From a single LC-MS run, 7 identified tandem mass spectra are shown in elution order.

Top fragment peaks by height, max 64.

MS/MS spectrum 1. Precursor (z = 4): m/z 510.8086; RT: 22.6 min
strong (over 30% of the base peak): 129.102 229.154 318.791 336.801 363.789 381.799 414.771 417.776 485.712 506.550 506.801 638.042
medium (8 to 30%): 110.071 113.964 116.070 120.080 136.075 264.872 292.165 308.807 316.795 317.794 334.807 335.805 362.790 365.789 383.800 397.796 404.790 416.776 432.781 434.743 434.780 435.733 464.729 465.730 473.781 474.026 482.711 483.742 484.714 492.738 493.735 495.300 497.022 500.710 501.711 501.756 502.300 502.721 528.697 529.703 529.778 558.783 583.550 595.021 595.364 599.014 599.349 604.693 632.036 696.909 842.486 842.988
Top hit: KENLRKFYKGKKYKPL [0.90]
Chemical formula: C97H158N26O22
Precursor mass error: +0.4 ppm
Explained peaks:
p-NH3++++ iso1	506.801
p-NH3++++	506.550
y(2)	229.154
y(15)+++	638.042
b(13)++ iso1	842.988
immonium Y	136.075
y(4)-H2O	502.300
b(13)++	842.486
b(14)+++	604.693
immonium F	120.080
y(14)+++	595.021
b(11)++	696.909

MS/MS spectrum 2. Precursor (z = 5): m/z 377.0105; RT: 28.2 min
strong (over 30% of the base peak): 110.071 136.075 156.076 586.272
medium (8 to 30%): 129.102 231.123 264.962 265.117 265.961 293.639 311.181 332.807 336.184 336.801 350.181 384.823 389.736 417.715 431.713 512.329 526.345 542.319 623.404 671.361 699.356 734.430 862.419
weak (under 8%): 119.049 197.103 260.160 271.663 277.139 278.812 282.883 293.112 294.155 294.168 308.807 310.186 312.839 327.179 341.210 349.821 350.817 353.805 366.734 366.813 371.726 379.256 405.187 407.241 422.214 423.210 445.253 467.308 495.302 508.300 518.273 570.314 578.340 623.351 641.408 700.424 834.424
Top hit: YEHRIYLQPGRLAKH [0.99]
Chemical formula: C86H133N27O21
Precursor mass error: -0.4 ppm
Explained peaks:
y(1)	156.076
immonium Y	136.075
b(4)	586.272
immonium H	110.071
b(5)	699.356
b(4)++	293.639
b(6)++	431.713
y(7)++	389.736
b(5)++	350.181
a(2)	265.117
b(6)	862.419
a(5)	671.361
int PGR	311.181
int HRIY	570.314
a(6)	834.424
b(2)	293.112
int EHR	423.210
y(6)++	341.210
int PGRLA	495.302
y(8)-NH3++	445.253
y(7)+++	260.160
int HR	294.168

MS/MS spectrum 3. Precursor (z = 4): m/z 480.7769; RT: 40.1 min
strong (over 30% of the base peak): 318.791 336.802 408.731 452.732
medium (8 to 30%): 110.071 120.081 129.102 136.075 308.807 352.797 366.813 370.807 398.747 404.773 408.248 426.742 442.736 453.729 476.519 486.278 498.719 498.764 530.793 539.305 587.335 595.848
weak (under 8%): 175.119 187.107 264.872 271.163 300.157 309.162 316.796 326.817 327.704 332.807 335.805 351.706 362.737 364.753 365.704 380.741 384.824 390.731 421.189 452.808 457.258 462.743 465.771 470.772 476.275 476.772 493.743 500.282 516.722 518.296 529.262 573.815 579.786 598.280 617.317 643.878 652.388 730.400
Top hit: SGRGKMLLFSGRRLWR [0.90]
Chemical formula: C85H142N30O19S
Precursor mass error: -0.2 ppm
Explained peaks:
immonium F	120.081
p-NH3++++	476.519
y(9)-NH3++	587.335
y(9)++	595.848
b(5)	486.278
y(10)++	652.388
p-NH3++++ iso1	476.772
y(10)-NH3++	643.878
b(6)	617.317
y(3)-NH3	457.258
y(7)++	465.771
b(6)-H2O++	300.157
b(6)++	309.162
b(7)	730.400
y(1)	175.119
b(7)++	365.704
p-H2O++++	476.275

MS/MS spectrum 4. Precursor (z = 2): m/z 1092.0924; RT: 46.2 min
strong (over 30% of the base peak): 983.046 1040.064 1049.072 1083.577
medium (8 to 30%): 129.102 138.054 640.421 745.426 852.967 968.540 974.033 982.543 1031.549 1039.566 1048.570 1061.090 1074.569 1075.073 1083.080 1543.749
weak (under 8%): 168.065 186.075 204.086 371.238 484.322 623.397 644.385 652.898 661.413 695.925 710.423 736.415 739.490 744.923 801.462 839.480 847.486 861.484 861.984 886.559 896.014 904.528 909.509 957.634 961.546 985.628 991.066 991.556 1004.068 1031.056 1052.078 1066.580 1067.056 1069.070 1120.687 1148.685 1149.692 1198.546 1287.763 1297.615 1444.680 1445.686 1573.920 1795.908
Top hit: GGKKLRVFVYRNSLCIENS [0.99]
Chemical formula: C96H159N29O27S
Precursor mass error: +1.0 ppm
Explained peaks:
p-NH3++	1083.577
b(17)++ iso1	983.046
b(18)++ iso1	1040.064
p-H2O++	1083.080
b(18)++	1039.566
b(17)++	982.543
b(18)-NH3++ iso1	1031.549
y(13)	1543.749
b(15)-NH3++	852.967
b(6)	640.421
b(17)-NH3++	974.033
b(13)-NH3++ iso1	745.426
y(12) iso1	1445.686
b(11)++	652.898
y(15)-NH3	1795.908
b(15)++ iso1	861.984
y(12)	1444.680
b(4)	371.238
b(16)-NH3++	909.509
y(10)	1198.546
b(13)-NH3++	744.923
b(14)-NH3++	801.462
b(9)	985.628
b(15)++	861.484
b(5)	484.322
a(9)	957.634
b(6)-NH3	623.397
y(11)	1297.615
b(18)-NH3++	1031.056
b(8)	886.559
b(11)-NH3	1287.763
b(10) iso1	1149.692
a(10)	1120.687
b(10)	1148.685
b(11)-NH3++	644.385
b(7)	739.490

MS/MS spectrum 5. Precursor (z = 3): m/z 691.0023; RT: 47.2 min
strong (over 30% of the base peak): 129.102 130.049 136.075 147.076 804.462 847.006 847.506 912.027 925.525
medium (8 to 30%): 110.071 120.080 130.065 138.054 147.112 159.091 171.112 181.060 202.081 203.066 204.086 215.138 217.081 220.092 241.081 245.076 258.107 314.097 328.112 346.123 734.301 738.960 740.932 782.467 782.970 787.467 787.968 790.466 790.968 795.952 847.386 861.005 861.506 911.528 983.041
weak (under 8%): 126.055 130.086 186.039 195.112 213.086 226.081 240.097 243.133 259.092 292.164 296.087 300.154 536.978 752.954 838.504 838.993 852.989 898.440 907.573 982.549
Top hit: DETMKELKAYKSELEEQ [0.90]
Chemical formula: C88H143N21O34S
Precursor mass error: +1.1 ppm
Explained peaks:
y(1)	147.076
y(1)-NH3	130.049
immonium Y	136.075
a(2)	217.081
y(2)-H2O	258.107
b(2)	245.076
b(3)	346.123
b(6)	734.301
b(3)-H2O	328.112
b(7)	847.386
b(15)++	898.440
y(2)-NH3	259.092

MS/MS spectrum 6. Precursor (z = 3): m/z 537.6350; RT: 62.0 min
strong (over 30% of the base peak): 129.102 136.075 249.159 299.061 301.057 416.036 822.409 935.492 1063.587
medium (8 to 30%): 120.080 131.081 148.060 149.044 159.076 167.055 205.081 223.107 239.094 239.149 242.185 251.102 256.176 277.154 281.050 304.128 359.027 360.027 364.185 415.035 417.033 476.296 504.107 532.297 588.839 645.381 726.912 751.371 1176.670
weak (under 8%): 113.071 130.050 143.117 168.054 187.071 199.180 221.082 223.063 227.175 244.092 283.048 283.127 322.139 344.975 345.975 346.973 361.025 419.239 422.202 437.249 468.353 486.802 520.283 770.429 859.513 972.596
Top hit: ASYILKLANRLYGE [0.99]
Chemical formula: C74H119N19O21
Precursor mass error: +0.2 ppm
Explained peaks:
immonium Y	136.075
y(8)	935.492
y(7)	822.409
y(9)	1063.587
y(9)++	532.297
a(2)	131.081
y(10)++	588.839
y(10)	1176.670
y(6)	751.371
b(2)	159.076
y(12)++	726.912
b(3)-H2O	304.128
y(11)++	645.381
int SYI	364.185
y(2)	205.081
y(1)	148.060
y(13)++	770.429
b(3)	322.139
y(1)-H2O	130.050
y(2)-H2O	187.071
int ILKL	468.353

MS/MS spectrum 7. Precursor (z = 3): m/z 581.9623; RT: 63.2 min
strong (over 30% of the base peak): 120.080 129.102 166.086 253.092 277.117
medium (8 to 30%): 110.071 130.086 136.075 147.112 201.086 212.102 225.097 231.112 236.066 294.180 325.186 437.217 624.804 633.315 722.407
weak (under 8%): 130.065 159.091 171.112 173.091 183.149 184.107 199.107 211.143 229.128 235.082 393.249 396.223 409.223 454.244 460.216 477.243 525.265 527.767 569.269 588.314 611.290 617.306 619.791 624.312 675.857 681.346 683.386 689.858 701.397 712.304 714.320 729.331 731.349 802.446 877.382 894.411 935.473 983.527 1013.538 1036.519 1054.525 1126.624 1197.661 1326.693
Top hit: DHPTFNKITPNLAEF [0.99]
Chemical formula: C80H118N20O24
Precursor mass error: +1.3 ppm
Explained peaks:
b(2)	253.092
immonium F	120.080
y(1)	166.086
y(2)-H2O	277.117
int PN	212.102
a(2)	225.097
b(11)++	633.315
int PNL	325.186
immonium H	110.071
b(11)-NH3++	624.804
int AE	201.086
int PT	199.107
b(12)++	689.858
b(2)-H2O	235.082
int PNLA	396.223
int AE-CO	173.091
b(9)	1054.525
int PTFNK	588.314
b(9)++	527.767
b(6)	712.304
b(9)-H2O	1036.519
b(12)-NH3++	681.346
int PTFNKI	701.397
int PNLAE	525.265
b(11)-H2O++	624.312
b(8)++	477.243
int PTFN	460.216
b(8)-H2O	935.473
int PN-CO	184.107
int PT-CO	171.112

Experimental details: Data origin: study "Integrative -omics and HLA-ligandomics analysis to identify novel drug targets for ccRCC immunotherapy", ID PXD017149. Source species: Homo sapiens. Sample details: material: tumor tissue; clinical group: clear cell renal cell carcinoma; extract: HLA class II peptides (Tü39 and L243 immunoprecipitation). Measurement was carried out with no protease digestion. MS instrument: LTQ Orbitrap | fragmentation: HCD.